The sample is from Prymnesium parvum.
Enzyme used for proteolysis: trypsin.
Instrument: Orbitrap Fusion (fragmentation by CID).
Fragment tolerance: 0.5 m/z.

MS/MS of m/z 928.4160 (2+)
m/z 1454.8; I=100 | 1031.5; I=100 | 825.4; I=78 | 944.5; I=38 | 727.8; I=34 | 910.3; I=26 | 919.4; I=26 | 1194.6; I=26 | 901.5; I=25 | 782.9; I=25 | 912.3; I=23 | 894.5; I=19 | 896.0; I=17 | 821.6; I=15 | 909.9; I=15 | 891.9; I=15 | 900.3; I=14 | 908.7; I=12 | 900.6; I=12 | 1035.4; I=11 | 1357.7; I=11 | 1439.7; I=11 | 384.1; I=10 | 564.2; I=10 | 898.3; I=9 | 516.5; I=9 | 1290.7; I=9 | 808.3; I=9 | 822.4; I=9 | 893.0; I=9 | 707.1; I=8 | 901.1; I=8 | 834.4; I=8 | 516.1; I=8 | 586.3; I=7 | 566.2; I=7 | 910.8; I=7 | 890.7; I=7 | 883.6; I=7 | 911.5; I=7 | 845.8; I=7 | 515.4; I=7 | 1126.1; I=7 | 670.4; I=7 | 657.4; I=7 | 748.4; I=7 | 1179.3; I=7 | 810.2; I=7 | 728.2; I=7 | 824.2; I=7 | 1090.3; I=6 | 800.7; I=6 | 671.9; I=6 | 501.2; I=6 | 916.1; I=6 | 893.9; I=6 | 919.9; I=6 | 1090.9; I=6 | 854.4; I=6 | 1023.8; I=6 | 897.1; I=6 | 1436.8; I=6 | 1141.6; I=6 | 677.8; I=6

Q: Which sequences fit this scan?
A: GSEQPYYSPTDDVIER
Confidence: 0.99

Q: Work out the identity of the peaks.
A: 384.1 (b4-H2O), 516.5 (y4 or y9++), 727.8 (y12++), 808.3 (b7-NH3), 825.4 (b7), 894.5 (b8-H2O), 912.3 (b8), 919.4 (p-H2O++), 944.5 (y8), 1031.5 (y9), 1194.6 (y10), 1357.7 (y11), 1436.8 (y12-H2O), 1439.7 (b13), 1454.8 (y12)

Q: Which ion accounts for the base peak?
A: Peak at m/z 1454.8, assigned y12: the last 12 residues (PYYSPTDDVIER), charge 1+.

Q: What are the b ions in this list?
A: b7, b8 and b13.

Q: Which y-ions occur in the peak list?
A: y8, y9, y10, y11 and y12.

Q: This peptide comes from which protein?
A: TLDc domain-containing protein (AB1Y20_011756, A0AB34II52), residues 51 to 66.